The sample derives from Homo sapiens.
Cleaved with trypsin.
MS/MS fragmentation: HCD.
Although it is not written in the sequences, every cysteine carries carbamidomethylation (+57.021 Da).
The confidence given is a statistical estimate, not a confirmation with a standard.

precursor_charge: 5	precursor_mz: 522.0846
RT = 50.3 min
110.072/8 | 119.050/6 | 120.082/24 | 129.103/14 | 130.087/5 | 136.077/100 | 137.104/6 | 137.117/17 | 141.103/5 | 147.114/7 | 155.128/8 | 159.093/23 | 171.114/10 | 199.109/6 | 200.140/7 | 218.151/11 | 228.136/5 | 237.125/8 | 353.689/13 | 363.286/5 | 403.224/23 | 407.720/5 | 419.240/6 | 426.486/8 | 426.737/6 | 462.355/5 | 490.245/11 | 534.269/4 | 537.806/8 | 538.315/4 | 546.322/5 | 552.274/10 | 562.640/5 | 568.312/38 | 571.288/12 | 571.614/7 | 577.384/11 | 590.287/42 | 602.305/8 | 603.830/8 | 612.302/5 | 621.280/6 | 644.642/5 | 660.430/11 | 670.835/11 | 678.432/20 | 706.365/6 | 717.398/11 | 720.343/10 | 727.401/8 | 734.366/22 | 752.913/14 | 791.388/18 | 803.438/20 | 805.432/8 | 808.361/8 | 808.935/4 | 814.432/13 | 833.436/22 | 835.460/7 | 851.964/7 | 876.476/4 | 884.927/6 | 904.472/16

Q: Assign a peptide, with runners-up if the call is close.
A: IWRDYVAPTANLDQKDKQFVAK
Match confidence: near certain, 99%

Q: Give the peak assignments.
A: y1 at 147.114; y2 at 218.151; y9(2+) at 546.322; y10(2+) at 603.830; y12(2+) at 717.398; y13(2+) at 752.913; y14(2+) at 803.438; y15(2+) at 851.964; y15(3+) at 568.312; b5 at 734.366; b6 at 833.436; b7 at 904.472; y1-18 at 129.103; y1-17 at 130.087; y2-18 at 200.140; y9-17(2+) at 537.806; a7 at 876.476; int. VA at 171.114; int. PT at 199.109; int. NL at 228.136; int. RDYV at 534.269; int. PTANLD at 612.302; int. WRDY at 621.280; imm. F at 120.082; imm. Y at 136.077; imm. W at 159.093

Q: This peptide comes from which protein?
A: Staphylococcal nuclease domain-containing protein 1 (SND1, Q7KZF4), residues 325 to 346.

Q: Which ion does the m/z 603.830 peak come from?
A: Ion y10(2+) is the peak at m/z 603.830: the last 10 residues (DQKDKQFVAK), charge 2+.

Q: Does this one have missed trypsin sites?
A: Yes: after R3, K15 and K17 (3 in all).

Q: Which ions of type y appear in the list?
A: y1, y2, y9, y10, y12, y13, y14 and y15.